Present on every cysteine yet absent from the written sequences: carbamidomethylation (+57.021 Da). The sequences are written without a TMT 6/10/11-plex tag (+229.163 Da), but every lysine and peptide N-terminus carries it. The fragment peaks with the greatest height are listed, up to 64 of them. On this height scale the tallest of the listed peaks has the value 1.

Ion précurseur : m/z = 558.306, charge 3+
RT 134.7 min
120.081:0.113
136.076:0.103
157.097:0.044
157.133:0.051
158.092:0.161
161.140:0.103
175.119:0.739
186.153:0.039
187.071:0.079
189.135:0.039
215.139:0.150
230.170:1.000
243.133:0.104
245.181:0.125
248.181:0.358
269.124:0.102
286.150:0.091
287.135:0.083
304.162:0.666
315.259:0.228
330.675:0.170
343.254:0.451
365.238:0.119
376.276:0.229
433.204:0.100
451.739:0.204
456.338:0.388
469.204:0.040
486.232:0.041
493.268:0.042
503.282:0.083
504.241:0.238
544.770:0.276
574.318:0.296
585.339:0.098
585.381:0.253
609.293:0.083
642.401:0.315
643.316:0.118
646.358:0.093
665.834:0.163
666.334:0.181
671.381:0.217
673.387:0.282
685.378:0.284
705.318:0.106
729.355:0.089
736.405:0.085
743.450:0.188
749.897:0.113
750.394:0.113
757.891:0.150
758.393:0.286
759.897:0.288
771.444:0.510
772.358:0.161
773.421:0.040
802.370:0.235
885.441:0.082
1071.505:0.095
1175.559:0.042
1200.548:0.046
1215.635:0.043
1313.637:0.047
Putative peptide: ILEGELERAEER
Probability correct: 0.99
Chemical formula: C68[13C]4H122N19[15N]O25
Backbone bonds with an ion: 10 of 11
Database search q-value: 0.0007
From protein: Tropomyosin alpha-4 chain (TPM4, P67936)
Location: 135-146
Specificity: one end was not made by the enzyme
Stretches of unproven order: L6-E7
Ions assigned: 158.092 [y1-NH3+]; 175.119 [y1+]; 187.071 [int EG]; 215.139 [int LE-CO]; 230.170 [tag ion]; 243.133 [int LE]; 286.150 [y2-H2O+]; 287.135 [y2-NH3+]; 304.162 [y2+]; 315.259 [a1+]; 330.675 [y5++]; 343.254 [b1+]; 433.204 [y3+]; 451.739 [y7++]; 456.338 [b2+]; 486.232 [y4-H2O+]; 504.241 [y4+]; 544.770 [y9++]; 585.339 [b8++]; 585.381 [b3+]; 609.293 [y10++]; 642.401 [b4+]; 643.316 [y5-NH3+]; 665.834 [y11++]; 666.334 [y11++ iso1]; 685.378 [b10++]; 743.450 [a5+]; 749.897 [b11++]; 750.394 [b11++ iso1]; 771.444 [b5+]; 772.358 [y6-NH3+]; 885.441 [y7-NH3+]; 1071.505 [y9-NH3+]; 1200.548 [y10-NH3+]; 1313.637 [y11-NH3+]

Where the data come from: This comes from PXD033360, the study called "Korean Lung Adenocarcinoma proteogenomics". Organism(s): Homo sapiens. Sample details: material: lung tissue; clinical group: never-smoker lung adenocarcinoma without EGFR or ALK alteration; extract: tryptic peptides, high-pH reversed-phase fraction, global proteome; fraction: 18. Proteolytic enzyme: trypsin. How were the spectra acquired? On Q Exactive, using HCD.